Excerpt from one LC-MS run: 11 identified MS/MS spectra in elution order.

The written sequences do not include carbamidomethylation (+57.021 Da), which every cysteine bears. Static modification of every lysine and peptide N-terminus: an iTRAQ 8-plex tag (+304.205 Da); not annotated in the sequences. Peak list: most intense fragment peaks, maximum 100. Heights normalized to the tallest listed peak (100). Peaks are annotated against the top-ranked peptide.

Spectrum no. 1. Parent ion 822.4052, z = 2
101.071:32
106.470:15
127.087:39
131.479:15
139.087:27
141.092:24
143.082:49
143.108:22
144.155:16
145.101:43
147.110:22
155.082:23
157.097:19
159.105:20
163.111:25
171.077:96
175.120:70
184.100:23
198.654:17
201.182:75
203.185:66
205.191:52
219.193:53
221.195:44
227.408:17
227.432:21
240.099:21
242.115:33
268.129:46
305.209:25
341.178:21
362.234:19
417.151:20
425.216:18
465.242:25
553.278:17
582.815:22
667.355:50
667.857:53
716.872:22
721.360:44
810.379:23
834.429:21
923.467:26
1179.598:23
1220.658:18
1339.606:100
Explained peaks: y1 +R at 175.120 | y3 +YS at 425.216 | y6 +QQE at 810.379 | y7 +L at 923.467 | y9 +QQ at 1179.598 | b1 +C at 465.242 | b3 +QQ at 721.360 | b4 +L at 834.429 | immonium Q at 101.071
Likeliest peptide: CQQLQQEYSR
Confidence: 0.98
Close rivals: none found

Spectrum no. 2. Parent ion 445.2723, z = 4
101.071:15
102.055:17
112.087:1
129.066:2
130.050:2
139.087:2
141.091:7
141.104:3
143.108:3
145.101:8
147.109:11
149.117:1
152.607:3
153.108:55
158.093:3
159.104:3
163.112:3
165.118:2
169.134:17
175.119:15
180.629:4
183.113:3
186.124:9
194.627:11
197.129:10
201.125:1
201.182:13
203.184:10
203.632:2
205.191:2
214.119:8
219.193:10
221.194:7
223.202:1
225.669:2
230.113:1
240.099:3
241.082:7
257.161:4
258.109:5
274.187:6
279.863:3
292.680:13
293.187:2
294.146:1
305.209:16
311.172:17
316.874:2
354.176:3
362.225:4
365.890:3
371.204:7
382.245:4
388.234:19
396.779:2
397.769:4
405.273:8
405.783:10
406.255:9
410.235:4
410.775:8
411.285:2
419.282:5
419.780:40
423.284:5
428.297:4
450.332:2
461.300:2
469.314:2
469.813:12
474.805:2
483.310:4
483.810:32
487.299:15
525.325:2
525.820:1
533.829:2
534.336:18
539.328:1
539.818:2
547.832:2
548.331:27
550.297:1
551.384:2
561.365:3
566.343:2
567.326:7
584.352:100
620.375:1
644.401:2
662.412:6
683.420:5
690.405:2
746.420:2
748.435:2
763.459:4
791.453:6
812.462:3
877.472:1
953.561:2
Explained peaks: y1 +R at 175.119 | y2 +V at 274.187 | y3 +N at 388.234 | y4 +V at 487.299 | y5 +P at 584.352 | y5++ at 292.680 | y6 +V at 683.420 | y7 +E at 812.462 | b1 +T at 406.255 | b2++ +K at 419.780 | b3++ +Q at 483.810 | b4++ +E at 548.331 | y1-NH3 at 158.093 | y2-NH3 at 257.161 | y3-NH3 at 371.204 | y5-NH3 at 567.326 | b2-H2O++ at 410.775 | b3-H2O++ at 474.805 | b4-H2O++ at 539.328 | b4-NH3++ at 539.818 | VP-CO internal at 169.134 | VN-CO internal at 186.124 | VP internal at 197.129 | VN internal at 214.119 | QE-CO internal at 230.113 | QE-H2O internal at 240.099 | QE internal at 258.109 | PVN internal at 311.172 | KQ internal at 561.365 | KQE internal at 690.405 | immonium Q at 101.071 | immonium E at 102.055 | immonium R-NH3 at 112.087
Likeliest peptide: TKQEVPVNVR
Confidence: 0.99
Close rivals: none found

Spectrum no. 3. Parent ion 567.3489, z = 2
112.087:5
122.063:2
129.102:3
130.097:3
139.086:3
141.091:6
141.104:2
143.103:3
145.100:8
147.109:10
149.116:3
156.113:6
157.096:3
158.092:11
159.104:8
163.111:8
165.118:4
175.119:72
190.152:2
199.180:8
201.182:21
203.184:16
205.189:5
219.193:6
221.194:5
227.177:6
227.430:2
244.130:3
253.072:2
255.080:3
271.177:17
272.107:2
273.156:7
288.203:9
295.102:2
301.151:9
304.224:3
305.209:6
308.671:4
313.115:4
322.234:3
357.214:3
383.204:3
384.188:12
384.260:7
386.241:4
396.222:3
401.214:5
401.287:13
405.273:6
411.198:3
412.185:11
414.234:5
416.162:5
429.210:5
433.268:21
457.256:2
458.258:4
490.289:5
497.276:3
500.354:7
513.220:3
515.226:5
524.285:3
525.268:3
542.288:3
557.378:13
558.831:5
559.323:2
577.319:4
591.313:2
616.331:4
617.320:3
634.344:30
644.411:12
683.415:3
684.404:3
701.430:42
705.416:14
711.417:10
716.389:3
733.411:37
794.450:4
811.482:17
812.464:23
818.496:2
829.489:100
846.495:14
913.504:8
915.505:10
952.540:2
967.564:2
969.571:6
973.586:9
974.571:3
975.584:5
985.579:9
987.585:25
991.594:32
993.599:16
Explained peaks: y1 +R at 175.119 | y2 +I at 288.203 | y3 +I at 401.287 | y4 +V at 500.354 | y5 +G at 557.378 | y6 +S at 644.411 | y7 +G at 701.430 | b1 +Q at 433.268 | b2 +G at 490.289 | b3 +S at 577.319 | b4 +G at 634.344 | b5 +V at 733.411 | b6 +I at 846.495 | y1-NH3 at 158.092 | y2-NH3 at 271.177 | y3-NH3 at 384.260 | y7-H2O at 683.415 | y7-NH3 at 684.404 | b3-H2O at 559.323 | b4-H2O at 616.331 | b4-NH3 at 617.320 | b5-NH3 at 716.389 | a1 at 405.273 | a5 at 705.416 | a6 at 818.496 | parent-NH3++ at 558.831 | SGV internal at 244.130 | GSGV internal at 301.151 | SGVI internal at 357.214 | immonium R-NH3 at 112.087 | whole tag at 305.209
Likeliest peptide: QGSGVIIR
Confidence: 0.99
Close rivals: none found

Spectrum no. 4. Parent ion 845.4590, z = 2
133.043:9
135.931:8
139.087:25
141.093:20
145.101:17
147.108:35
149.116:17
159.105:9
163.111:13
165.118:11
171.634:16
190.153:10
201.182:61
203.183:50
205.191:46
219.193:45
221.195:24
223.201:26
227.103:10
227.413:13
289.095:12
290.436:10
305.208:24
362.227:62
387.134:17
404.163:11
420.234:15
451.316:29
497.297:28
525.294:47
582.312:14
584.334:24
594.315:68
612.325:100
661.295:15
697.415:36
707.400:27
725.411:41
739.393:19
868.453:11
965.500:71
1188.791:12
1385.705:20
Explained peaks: y1 +K at 451.316 | y3 +CQ at 739.393 | y4 +E at 868.453 | y5 +P at 965.500 | b1 +G at 362.227 | b2 +Y at 525.294 | b3 +S at 612.325 | b4 +I at 725.411 | b3-H2O at 594.315 | b4-H2O at 707.400 | a2 at 497.297 | a3 at 584.334 | a4 at 697.415 | PE internal at 227.103 | CQ internal at 289.095 | PEC internal at 387.134 | immonium C(cam) at 133.043 | whole tag at 305.208
Likeliest peptide: GYSIPECQK
Confidence: 0.99
Close rivals: none found

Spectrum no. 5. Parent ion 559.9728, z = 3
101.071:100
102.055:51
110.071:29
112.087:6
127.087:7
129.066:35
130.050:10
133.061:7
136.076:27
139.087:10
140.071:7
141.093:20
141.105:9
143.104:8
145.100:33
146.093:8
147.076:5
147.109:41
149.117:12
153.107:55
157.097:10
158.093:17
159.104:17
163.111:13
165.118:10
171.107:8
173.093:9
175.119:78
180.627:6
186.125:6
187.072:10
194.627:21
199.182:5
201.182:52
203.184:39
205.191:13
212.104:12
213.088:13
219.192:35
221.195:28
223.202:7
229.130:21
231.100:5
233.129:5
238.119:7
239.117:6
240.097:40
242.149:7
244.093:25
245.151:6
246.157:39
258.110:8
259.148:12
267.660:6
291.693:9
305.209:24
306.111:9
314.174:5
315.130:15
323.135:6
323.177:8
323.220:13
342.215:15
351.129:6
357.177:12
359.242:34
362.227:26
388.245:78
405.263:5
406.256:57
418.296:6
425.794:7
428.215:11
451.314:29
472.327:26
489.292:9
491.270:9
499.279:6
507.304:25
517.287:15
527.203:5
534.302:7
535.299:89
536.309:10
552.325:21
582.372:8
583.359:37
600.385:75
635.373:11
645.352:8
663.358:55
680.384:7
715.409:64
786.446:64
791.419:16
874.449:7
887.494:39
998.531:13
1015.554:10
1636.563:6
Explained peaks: y1 +R at 175.119 | y2 +A at 246.157 | y3 +L at 359.242 | y4 +L at 472.327 | y5 +Q at 600.385 | y6 +D at 715.409 | y7 +A at 786.446 | y8 +T at 887.494 | y9 +Q at 1015.554 | b1 +T at 406.256 | b2 +E at 535.299 | b3 +Q at 663.358 | b4 +Q at 791.419 | y1-NH3 at 158.093 | y2-NH3 at 229.130 | y3-NH3 at 342.215 | y5-NH3 at 583.359 | y9-NH3 at 998.531 | y9-H2O++ at 499.279 | b2-H2O at 517.287 | b3-H2O at 645.352 | b5-H2O at 874.449 | a2 at 507.304 | a3 at 635.373 | ADQ internal at 315.130 | DQL internal at 357.177 | ADQL internal at 428.215 | immonium Q at 101.071 | immonium E at 102.055 | immonium R-NH3 at 112.087
Likeliest peptide: TEQQTADQLLAR
Confidence: 0.99
Close rivals: none found

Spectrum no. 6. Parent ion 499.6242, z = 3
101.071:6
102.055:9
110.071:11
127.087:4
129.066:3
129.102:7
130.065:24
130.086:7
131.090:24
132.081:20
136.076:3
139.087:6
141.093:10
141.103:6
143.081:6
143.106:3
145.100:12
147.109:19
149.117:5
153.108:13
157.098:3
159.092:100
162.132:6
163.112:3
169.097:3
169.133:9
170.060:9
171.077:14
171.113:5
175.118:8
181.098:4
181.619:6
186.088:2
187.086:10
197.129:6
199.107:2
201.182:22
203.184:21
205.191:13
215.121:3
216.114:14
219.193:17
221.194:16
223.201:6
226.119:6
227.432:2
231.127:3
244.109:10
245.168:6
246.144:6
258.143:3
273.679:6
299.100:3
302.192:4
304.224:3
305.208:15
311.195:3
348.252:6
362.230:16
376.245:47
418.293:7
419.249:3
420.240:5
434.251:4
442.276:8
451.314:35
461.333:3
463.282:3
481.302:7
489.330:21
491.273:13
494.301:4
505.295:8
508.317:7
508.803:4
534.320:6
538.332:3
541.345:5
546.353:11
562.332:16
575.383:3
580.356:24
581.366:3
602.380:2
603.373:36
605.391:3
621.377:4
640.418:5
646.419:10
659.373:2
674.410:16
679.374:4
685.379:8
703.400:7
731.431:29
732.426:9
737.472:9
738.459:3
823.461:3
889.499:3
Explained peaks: y1 +K at 451.314 | y2 +E at 580.356 | y4 +GW at 823.461 | b1 +A at 376.245 | b2 +L at 489.330 | b3 +G at 546.353 | b4 +G at 603.373 | b5 +A at 674.410 | b6 +G at 731.431 | a1 at 348.252 | a2 at 461.333 | a5 at 646.419 | GGA internal at 186.088 | immonium E at 102.055 | immonium W at 159.092 | whole tag at 305.208
Likeliest peptide: ALGGAGWEK
Confidence: 0.99
Close rivals: none found

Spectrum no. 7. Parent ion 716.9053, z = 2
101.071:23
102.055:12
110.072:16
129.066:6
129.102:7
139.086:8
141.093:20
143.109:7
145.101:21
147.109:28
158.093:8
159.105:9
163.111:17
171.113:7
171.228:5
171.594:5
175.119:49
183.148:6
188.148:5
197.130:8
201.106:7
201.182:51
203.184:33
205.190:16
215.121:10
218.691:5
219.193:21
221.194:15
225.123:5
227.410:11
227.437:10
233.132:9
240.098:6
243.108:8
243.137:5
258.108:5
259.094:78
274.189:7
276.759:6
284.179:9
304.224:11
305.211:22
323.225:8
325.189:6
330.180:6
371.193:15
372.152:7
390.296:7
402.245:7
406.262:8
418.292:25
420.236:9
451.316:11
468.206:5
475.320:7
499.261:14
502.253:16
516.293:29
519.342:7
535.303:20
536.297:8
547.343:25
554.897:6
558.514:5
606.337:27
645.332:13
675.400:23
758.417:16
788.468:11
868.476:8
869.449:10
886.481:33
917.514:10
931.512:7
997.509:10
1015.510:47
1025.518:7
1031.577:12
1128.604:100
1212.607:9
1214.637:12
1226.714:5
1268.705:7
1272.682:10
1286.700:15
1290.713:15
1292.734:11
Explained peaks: y1 +R at 175.119 | y2 +V at 274.189 | y3 +Q at 402.245 | y4 +N at 516.293 | y5 +E at 645.332 | y6 +L at 758.417 | y7 +Q at 886.481 | y8 +E at 1015.510 | b1 +L at 418.292 | b2 +E at 547.343 | b3 +Q at 675.400 | b4 +L at 788.468 | b5 +E at 917.514 | b6 +N at 1031.577 | y1-NH3 at 158.093 | y4-NH3 at 499.261 | y6-NH3++ at 371.193 | y7-H2O at 868.476 | y7-NH3 at 869.449 | y8-H2O at 997.509 | a1 at 390.296 | a2 at 519.342 | ENQ internal at 372.152 | immonium Q at 101.071 | immonium E at 102.055 | whole tag at 305.211
Likeliest peptide: LEQLENQVR
Confidence: 0.99
Close rivals: none found

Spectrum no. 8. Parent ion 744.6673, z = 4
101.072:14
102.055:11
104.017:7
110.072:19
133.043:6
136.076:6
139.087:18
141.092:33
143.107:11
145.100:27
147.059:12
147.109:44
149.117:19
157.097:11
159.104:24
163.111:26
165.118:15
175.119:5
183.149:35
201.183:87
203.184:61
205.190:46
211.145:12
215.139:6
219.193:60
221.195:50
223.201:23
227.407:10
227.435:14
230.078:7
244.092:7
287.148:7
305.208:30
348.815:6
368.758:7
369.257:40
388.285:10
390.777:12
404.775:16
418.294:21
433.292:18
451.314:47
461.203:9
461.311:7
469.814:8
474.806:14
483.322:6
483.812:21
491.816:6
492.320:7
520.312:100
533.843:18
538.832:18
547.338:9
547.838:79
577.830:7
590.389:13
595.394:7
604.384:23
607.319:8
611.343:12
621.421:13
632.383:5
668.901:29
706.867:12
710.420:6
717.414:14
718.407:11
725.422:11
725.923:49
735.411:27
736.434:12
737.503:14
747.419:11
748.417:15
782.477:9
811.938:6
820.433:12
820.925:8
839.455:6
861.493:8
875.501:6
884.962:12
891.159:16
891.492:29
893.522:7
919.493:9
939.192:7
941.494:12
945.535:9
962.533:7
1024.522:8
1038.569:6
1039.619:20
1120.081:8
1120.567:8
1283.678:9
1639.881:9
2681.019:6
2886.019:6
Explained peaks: y1 +K at 451.314 | y3 +GL at 621.421 | y6 +FRD at 1039.619 | y6++ at 520.312 | y7++ +D at 577.830 | y8 +E at 1283.678 | y9++ +E at 706.867 | y11 +NI at 1639.881 | y11++ at 820.433 | y12++ +E at 884.962 | y13++ +I at 941.494 | y17++ at 1120.081 | b1 +K at 737.503 | b1++ at 369.257 | b2++ +A at 404.775 | b3++ +G at 433.292 | b4++ +T at 483.812 | b5++ +Q at 547.838 | b6++ +I at 604.384 | b7++ +E at 668.901 | b8++ +N at 725.923 | b9++ +I at 782.477 | b14+++ at 747.419 | b4-H2O++ at 474.806 | b5-H2O++ at 538.832 | b8-NH3++ at 717.414 | immonium Q at 101.072 | immonium E at 102.055
Likeliest peptide: KAGTQIENIEEDFRDGLK
Confidence: 0.99
Close rivals: none found

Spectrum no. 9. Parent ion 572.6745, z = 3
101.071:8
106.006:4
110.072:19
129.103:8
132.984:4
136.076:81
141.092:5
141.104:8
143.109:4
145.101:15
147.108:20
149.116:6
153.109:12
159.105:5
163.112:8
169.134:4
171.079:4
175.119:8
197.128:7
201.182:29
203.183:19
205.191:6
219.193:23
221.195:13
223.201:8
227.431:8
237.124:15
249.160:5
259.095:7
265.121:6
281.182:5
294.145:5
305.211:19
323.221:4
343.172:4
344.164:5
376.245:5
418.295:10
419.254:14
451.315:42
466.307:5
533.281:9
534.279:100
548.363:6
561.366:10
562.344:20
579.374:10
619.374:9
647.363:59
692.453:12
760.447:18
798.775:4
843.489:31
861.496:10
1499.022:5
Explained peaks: y1 +K at 451.315 | y2 +Q at 579.374 | y3 +L at 692.453 | b1 +N at 419.254 | b2 +D at 534.279 | b3 +L at 647.363 | b4 +I at 760.447 | b5 +T at 861.496 | y2-H2O at 561.366 | y2-NH3 at 562.344 | b5-H2O at 843.489 | a3 at 619.374 | immonium Q at 101.071 | immonium Y at 136.076 | whole tag at 305.211
Likeliest peptide: NDLITYLQK
Confidence: 0.99
Close rivals: none found

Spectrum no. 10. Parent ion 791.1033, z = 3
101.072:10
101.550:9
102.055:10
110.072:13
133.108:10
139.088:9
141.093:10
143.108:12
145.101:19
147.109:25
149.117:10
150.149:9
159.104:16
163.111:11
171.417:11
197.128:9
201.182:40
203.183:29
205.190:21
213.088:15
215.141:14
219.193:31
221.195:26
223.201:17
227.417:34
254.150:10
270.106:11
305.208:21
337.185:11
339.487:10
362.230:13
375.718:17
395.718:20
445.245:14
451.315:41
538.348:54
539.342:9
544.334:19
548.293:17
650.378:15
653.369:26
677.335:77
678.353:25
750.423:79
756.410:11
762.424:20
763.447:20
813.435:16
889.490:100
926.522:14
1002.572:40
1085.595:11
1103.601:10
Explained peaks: y1 +K at 451.315 | y2 +S at 538.348 | y3 +D at 653.369 | y4 +P at 750.423 | y4++ at 375.718 | b1 +G at 362.230 | b3 +GE at 548.293 | b4 +E at 677.335 | b6 +LV at 889.490 | b7 +L at 1002.572 | b8 +T at 1103.601 | b8-H2O at 1085.595 | immonium E at 102.055 | whole tag at 305.208
Likeliest peptide: GGEELVLTGSNFLPDSK
Confidence: 0.99
Close rivals: none found

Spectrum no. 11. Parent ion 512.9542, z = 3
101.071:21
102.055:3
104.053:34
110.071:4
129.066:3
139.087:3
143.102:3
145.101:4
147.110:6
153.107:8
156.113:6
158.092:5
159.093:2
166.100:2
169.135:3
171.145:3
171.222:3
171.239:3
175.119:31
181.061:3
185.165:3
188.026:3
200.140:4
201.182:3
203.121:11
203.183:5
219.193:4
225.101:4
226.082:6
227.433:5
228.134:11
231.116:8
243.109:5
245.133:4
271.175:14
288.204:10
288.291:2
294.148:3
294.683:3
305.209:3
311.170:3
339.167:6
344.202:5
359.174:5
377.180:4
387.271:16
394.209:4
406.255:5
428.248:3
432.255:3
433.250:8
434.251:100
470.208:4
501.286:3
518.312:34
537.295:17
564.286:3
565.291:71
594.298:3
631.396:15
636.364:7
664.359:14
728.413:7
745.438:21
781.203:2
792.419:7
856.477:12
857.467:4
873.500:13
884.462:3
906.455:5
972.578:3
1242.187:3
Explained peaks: y1 +R at 175.119 | y2 +L at 288.204 | y3 +V at 387.271 | y4 +M at 518.312 | y5 +L at 631.396 | y6 +N at 745.438 | y7 +Q at 873.500 | y8 +V at 972.578 | b1 +E at 434.251 | b2 +M at 565.291 | b3 +V at 664.359 | b4 +Q at 792.419 | b5 +N at 906.455 | y1-NH3 at 158.092 | y2-NH3 at 271.175 | y4-NH3 at 501.286 | y6-NH3 at 728.413 | y7-NH3 at 856.477 | a1 at 406.255 | a2 at 537.295 | a3 at 636.364 | VQ-CO internal at 200.140 | MV-CO internal at 203.121 | VQ internal at 228.134 | MV internal at 231.116 | QN internal at 243.109 | LM internal at 245.133 | LMV internal at 344.202 | MVQ internal at 359.174 | immonium Q at 101.071 | immonium E at 102.055 | immonium M at 104.053
Likeliest peptide: EMVQNLMVLR
Confidence: 0.99
Close rivals: none found

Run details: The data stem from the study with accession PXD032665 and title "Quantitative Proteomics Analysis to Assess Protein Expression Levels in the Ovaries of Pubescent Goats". The sample originates from Capra hircus. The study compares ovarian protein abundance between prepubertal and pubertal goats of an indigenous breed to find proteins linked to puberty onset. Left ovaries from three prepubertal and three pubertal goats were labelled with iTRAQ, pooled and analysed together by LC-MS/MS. Sample conditions: strain: Anhui white goat; material: ovary; itraq mix: prepubertal and pubertal ovaries. Proteins were digested with trypsin. The spectra were recorded on Q Exactive HF.